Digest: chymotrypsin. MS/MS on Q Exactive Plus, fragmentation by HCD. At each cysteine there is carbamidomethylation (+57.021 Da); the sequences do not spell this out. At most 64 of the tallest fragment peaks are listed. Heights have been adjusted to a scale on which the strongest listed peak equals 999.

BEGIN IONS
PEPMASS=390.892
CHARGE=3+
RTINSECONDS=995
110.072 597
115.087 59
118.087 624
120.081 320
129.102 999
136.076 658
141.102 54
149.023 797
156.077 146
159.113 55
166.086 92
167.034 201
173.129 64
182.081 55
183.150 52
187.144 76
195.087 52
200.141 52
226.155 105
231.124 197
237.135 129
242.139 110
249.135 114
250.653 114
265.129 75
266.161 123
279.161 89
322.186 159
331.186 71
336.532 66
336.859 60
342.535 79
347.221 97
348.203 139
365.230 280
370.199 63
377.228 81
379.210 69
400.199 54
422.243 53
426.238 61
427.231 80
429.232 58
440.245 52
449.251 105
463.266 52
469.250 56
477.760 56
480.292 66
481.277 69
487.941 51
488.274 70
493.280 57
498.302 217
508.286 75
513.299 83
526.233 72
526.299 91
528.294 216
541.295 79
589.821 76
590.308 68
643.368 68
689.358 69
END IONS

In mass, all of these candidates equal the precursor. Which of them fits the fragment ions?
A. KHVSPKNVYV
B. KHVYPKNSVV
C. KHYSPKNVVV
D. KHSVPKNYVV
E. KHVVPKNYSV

Result: B, KHVYPKNSVV.

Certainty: confident, 99%
Ions assigned: 136.076 imm Y | 118.087 y1 | 110.072 imm H | 365.230 b3 | 528.294 b4 | 348.203 b3-NH3 | 266.161 b2 | 249.135 b2-NH3 | 347.221 b3-H2O | 526.299 int(PKNSV) | 377.228 b6(2+) | 427.231 int(PKNS) | 643.368 y6 | 469.250 b8-NH3(2+) | 477.760 b8(2+) | 400.199 int(HVY)